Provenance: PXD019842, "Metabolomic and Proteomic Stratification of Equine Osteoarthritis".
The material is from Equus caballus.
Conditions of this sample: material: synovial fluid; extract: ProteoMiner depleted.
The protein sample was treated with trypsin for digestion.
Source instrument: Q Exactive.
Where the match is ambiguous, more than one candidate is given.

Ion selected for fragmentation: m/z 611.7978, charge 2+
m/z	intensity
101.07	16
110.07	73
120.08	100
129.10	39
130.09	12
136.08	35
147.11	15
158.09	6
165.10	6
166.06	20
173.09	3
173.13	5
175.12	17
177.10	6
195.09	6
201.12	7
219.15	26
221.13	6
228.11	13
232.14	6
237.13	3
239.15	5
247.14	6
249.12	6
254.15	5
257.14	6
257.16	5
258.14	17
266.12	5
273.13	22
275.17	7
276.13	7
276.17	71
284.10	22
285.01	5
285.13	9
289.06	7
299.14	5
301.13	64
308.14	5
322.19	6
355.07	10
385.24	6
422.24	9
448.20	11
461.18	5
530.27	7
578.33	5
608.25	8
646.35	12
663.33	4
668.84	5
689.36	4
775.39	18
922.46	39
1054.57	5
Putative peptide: YHFEALADTR
Match probability: 0.99
Modifications: none | Explained intensity: 57% | Bonds covered: 6 of 9 | Measured neutral mass: 1221.581 Da | Order taken from the database: A5-D8
Ions assigned: 120.08 imm. F, 110.07 imm. H, 276.17 y2, 301.13 b2, 922.46 y8, 136.08 imm. Y, 273.13 a2, 775.39 y7, 175.12 y1, 646.35 y6, 448.20 b3, 285.13 internal-HF, 530.27 y9^2+, 257.14 internal-HF-CO, 158.09 y1-NH3